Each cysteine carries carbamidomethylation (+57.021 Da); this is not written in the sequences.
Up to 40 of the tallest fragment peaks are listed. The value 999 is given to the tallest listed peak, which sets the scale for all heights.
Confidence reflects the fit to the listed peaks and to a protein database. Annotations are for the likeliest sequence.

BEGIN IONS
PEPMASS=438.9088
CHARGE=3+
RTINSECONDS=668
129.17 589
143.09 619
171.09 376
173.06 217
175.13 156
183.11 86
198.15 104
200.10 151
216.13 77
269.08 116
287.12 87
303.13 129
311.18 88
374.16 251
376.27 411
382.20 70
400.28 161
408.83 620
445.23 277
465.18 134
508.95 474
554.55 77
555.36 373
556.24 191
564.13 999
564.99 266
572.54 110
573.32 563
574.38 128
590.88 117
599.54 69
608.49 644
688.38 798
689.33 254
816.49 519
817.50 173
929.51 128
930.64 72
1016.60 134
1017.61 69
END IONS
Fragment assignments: y1 +R (175.13), y2 +Q (303.13), y3 +A (374.16), y4 +A (445.23), y5 +Q (573.32), y5^2+ (287.12), y6 +D (688.38), y7 +K (816.49), y7^2+ (408.83), y8 +I (929.51), y8^2+ (465.18), y9 +S (1016.60), y9^2+ (508.95), y10^3+ +Q (382.20), y11^2+ +A (608.49), b2 +VA (171.09), y5-18 (555.36), y11-18^2+ (599.54), a2 (143.09), y5 13C (574.38), y6 13C (689.33), y7 13C (817.50), y8 13C (930.64), y9 13C (1017.61)
Possible sequences:
- VAQSIKDQAAQR [0.99]
Mods: none | Formula: C54H95N19O19 | Monoisotopic mass: 1313.7052 Da | Mass error: -0.4 ppm | Share of listed intensity explained: 65% | Bond coverage: 11 of 11 | Source protein: Transcription termination/antitermination protein NusG (nusG, A0A1S1P0P0) | Protein positions: 18-29 | Neutral mass: 1313.705 Da

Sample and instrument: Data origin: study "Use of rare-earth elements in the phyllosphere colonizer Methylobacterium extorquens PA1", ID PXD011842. Species: Methylorubrum extorquens PA1. The sample: strain: PA1; material: bacterial cells; setting: in planta (Arabidopsis thaliana phyllosphere). Digested with trypsin. The peptide ions were fragmented by HCD; the mass spectrometer was Orbitrap Fusion. MS2 resolution: low (0.5 m/z tolerance).